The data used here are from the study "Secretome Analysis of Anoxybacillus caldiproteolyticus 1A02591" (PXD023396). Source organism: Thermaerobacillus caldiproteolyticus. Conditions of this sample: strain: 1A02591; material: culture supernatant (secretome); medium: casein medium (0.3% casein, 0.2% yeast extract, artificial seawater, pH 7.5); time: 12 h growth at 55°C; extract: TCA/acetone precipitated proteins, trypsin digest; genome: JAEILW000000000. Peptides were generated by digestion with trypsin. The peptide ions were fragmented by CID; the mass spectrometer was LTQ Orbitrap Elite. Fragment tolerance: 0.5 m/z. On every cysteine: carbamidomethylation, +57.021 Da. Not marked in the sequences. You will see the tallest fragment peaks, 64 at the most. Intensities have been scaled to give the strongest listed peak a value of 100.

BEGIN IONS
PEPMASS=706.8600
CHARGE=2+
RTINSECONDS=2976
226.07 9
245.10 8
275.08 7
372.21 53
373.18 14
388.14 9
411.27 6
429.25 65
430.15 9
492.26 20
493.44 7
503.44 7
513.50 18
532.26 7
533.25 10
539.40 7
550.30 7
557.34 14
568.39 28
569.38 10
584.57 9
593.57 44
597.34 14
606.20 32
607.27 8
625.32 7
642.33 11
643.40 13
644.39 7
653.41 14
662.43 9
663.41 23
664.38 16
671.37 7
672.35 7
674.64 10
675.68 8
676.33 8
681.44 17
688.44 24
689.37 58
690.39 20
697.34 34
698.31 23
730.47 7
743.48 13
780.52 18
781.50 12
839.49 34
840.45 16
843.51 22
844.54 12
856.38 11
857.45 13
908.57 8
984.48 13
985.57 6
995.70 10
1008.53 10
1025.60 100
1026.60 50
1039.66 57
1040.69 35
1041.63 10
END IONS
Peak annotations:
275.08 y2
429.25 y4
557.34 y5
743.48 y6
372.21 y6^2
857.45 y7
1025.60 y9
513.50 y9^2
593.57 y10^2
388.14 b4
856.38 b8
984.48 b9
411.27 y4-H2O
539.40 y5-H2O
1008.53 y9-NH3
430.15 y4 isotope
985.57 b9 isotope
1026.60 y9 isotope
Ranking:
#1 GGLCPANWKPGQK (confidence 99%)
Modified residues: only the fixed ones | Elemental formula: C62H97N19O17S | Calculated mass: 1411.7031 Da | Precursor mass error: +1.7 ppm | Matched intensity: 38% | Bond coverage: 7 of 12 | Specificity: one end was not made by the enzyme | Residues whose order the peaks leave open: G1-L3, P5-A6, P10-G11, Q12-K13